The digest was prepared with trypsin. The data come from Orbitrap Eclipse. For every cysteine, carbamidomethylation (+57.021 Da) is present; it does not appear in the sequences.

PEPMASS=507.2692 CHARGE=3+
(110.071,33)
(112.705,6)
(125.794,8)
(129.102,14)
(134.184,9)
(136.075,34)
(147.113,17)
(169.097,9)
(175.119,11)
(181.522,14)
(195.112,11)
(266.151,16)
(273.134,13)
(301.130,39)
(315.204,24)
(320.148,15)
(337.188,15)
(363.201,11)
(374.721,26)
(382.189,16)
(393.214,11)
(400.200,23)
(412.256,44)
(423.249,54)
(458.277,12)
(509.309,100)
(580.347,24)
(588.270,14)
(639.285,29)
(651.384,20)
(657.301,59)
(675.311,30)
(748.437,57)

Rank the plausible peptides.
HYVSTSPPAAPPPAK
Match confidence: firm, 99%

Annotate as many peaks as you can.
147.113 -> y(1); 315.204 -> y(3); 412.256 -> y(4); 509.309 -> y(5); 580.347 -> y(6); 651.384 -> y(7); 748.437 -> y(8); 374.721 -> y(8)++; 423.249 -> y(9)++; 301.130 -> b(2); 400.200 -> b(3); 675.311 -> b(6); 129.102 -> y(1)-H2O; 382.189 -> b(3)-H2O; 657.301 -> b(6)-H2O; 273.134 -> a(2); 169.097 -> int PA; 195.112 -> int PP; 266.151 -> int PPA; 337.188 -> int PPAA; 363.201 -> int APPP; 110.071 -> imm(H); 136.075 -> imm(Y)

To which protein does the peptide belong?
Ribosomal L1p/L10e family protein (TGME49_314750, A0A125YLK2), residues 355 to 369.

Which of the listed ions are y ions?
y1, y3, y4, y5, y6, y7, y8 and y9.

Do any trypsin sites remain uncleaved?
Missed cleavages: none.

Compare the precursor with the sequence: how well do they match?
From the calculated m/z, 507.2683, an error of +1.8 ppm follows.